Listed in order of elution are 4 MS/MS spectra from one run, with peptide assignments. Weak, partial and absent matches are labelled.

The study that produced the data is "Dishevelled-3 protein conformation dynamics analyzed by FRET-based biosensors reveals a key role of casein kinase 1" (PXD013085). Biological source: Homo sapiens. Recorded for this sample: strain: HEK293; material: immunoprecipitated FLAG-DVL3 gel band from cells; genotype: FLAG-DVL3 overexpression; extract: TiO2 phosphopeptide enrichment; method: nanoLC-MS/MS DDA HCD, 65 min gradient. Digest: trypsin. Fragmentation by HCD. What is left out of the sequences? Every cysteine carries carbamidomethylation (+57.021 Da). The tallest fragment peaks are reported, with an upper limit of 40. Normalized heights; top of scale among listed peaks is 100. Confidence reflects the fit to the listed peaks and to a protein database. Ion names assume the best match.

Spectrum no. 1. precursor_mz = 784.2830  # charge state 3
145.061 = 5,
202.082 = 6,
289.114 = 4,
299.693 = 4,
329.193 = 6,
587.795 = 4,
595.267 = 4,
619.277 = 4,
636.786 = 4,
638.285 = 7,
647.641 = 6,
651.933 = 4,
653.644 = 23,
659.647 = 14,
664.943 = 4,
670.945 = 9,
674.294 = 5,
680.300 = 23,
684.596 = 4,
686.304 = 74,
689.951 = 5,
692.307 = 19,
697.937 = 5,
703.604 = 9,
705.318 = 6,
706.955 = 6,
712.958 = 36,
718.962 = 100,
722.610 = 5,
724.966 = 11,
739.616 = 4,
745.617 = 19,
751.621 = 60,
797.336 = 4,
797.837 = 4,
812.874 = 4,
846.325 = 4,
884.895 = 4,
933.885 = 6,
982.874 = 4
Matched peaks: y3 = 329.19, y5(2+) = 299.69, y9(2+) = 595.27, b2 = 145.06, b3 = 202.08, b4 = 289.11, y10-H3PO4(2+) = 636.79, y11-H3PO4(2+) = 705.32, y13-H3PO4(2+) = 846.33, y16-H3PO4(2+) = 982.87, prec-H3PO4(3+) = 751.62
Best match: SGGSGSES[+79.9663]DHT[+79.9663]T[+79.9663]RSS[+79.9663]LRGPR [0.25]; SGGSGSES[+79.9663]DHT[+79.9663]TRS[+79.9663]S[+79.9663]LRGPR [0.25]; SGGSGSES[+79.9663]DHT[+79.9663]T[+79.9663]RS[+79.9663]SLRGPR [0.20]; SGGSGSES[+79.9663]DHTT[+79.9663]RS[+79.9663]S[+79.9663]LRGPR [0.05]

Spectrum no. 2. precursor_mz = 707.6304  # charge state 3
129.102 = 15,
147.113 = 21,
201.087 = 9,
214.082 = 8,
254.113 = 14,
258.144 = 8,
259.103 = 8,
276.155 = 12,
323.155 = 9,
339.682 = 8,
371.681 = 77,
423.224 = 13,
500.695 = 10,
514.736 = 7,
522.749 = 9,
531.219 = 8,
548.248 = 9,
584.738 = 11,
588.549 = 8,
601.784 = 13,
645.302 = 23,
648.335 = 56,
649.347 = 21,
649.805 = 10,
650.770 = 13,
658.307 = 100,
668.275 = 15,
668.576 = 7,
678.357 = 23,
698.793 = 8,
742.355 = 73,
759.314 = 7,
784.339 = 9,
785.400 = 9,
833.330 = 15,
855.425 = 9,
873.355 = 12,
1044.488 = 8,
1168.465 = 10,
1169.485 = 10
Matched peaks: y4 = 548.25, y5 = 645.30, y5(2+) = 323.16, y6 = 742.36, y6(2+) = 371.68, b7 = 759.31, b8 = 873.36, y4-NH3 = 531.22, y6-CH4SO = 678.36, y6-CH4SO(2+) = 339.68, b11-H3PO4 = 1168.47
Best match: PAPFCADNPS[+79.9663]ELPPPM[+15.9949]ER [0.85]
Calculated mass: 2119.8744 Da | Error: -2.4 ppm | Specificity: one end was not made by the enzyme

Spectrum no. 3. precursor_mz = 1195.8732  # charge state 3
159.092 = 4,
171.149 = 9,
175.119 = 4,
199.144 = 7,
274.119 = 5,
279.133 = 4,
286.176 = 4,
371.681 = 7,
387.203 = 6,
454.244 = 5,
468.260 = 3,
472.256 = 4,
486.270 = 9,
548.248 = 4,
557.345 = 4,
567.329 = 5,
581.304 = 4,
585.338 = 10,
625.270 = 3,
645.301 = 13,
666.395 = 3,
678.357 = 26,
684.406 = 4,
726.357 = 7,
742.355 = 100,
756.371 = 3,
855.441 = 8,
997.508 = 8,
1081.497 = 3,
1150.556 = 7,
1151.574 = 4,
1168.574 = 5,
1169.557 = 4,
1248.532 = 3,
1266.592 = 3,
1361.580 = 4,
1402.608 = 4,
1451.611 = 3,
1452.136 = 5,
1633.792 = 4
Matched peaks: y1 = 175.12, y4 = 548.25, y5 = 645.30, y6 = 742.36, y6(2+) = 371.68, y7 = 855.44, y10 = 1248.53, b2 = 199.14, b3 = 286.18, b4 = 472.26, b5 = 585.34, b6 = 684.41, y5-CH4SO = 581.30, y6-CH4SO = 678.36, y10-H3PO4 = 1150.56, b4-H2O = 454.24, b5-H2O = 567.33, b6-H2O = 666.40, a2 = 171.15, a5 = 557.35, int(SW) = 274.12, int(SWL) = 387.20, int(VSWL) = 486.27, immonium W = 159.09
Best match: VVSWLVSAEGSHPDPAPFCADNPS[+79.9663]ELPPPM[+15.9949]ER with an M+1 precursor [0.75]; VVSWLVSAEGS[+79.9663]HPDPAPFCADNPSELPPPM[+15.9949]ER with an M+1 precursor [0.05]; VVSWLVSAEGS[+79.9663]HPDPAPFCADN[+0.9840]PSELPPPM[+15.9949]ER [0.05]

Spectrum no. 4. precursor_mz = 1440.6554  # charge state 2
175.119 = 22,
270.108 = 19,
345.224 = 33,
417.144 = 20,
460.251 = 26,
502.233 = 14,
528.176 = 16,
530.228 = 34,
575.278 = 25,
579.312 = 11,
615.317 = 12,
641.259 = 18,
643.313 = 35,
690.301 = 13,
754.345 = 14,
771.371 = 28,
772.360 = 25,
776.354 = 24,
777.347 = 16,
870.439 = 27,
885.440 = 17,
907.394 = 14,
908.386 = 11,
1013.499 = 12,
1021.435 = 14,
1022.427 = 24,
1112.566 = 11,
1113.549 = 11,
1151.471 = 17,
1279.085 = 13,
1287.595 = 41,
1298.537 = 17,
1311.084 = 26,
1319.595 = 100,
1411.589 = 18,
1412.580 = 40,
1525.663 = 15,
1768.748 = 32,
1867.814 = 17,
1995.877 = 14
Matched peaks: y1 = 175.12, y3 = 345.22, y4 = 460.25, y5 = 575.28, y6 = 690.30, y7 = 777.35, y8 = 908.39, y9 = 1022.43, y10 = 1151.47, y11 = 1298.54, y12 = 1412.58, y13 = 1525.66, y15 = 1768.75, y16 = 1867.81, y17 = 1995.88, y23(2+) = 1319.60, b7 = 772.36, b8 = 885.44, b9 = 1013.50, b10 = 1112.57, y23-CH4SO(2+) = 1287.60, y23-NH3(2+) = 1311.08, b6-H2O = 641.26, b7-H2O = 754.35, int(PGD) = 270.11, int(PGDM[+15.9949]) = 417.14, int(PGDM[+15.9949]L) = 530.23, int(PGDM[+15.9949]LL) = 643.31
Best match: IEPGDM[+15.9949]LLQVNEINFENMSN[+0.9840]DDAVR [0.75]; IEPGDM[+15.9949]LLQVNEINFEN[+0.9840]MSNDDAVR [0.20]